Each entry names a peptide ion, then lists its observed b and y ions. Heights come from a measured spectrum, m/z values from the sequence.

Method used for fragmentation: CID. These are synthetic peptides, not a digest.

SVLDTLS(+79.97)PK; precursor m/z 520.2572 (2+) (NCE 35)
187.108	26	b2
244.166	20	y2
300.192	8	b3
313.151	2	y5^2+
370.665	5	y6^2+
411.164	21	y3
415.219	6	b4
427.207	48	y7^2+
476.741	7	y8^2+
625.296	6	y5
629.350	10	b6
740.323	24	y6
796.349	5	b7
853.407	100	y7
893.402	3	b8

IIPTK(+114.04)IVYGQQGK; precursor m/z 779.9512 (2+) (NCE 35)
517.273	4	y5
567.817	1	y9^2+
667.414	100	b5
680.336	4	y6
723.409	3	y12^2+
879.566	1	b7
892.489	3	y8
1042.630	2	b8
1332.727	4	y11

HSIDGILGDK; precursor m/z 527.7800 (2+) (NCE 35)
225.098	40	b2
262.140	4	y2
301.679	1	y6^2+
319.161	22	y3
338.182	6	b3
432.245	18	y4
453.209	36	b4
454.727	4	b9^2+
510.231	18	b5
545.329	2	y5
602.351	53	y6
623.315	16	b6
717.378	34	y7
736.399	14	b7
793.420	6	b8
830.462	96	y8
908.447	24	b9
917.494	100	y9

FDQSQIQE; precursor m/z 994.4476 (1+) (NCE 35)
389.203	2	y3
391.161	5	b3
478.193	3	b4
517.262	4	y4
604.294	7	y5
606.252	26	b5
719.336	100	b6
732.352	6	y6
847.379	65	y7

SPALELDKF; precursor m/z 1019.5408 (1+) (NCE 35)
294.181	2	y2
369.213	7	b4
409.208	4	y3
498.256	45	b5
522.292	12	y4
611.340	43	b6
651.335	11	y5
726.367	100	b7
764.419	30	y6
835.456	18	y7
854.462	53	b8
932.509	3	y8

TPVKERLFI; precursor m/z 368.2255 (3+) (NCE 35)
132.102	7	y1
199.108	4	b2
279.170	2	y2
298.176	2	b3
356.211	3	b6^2+
403.250	4	y6^2+
412.753	5	b7^2+
452.784	39	y7^2+
486.287	57	b8^2+
501.311	100	y8^2+
548.355	1	y4
677.398	2	y5
805.493	2	y6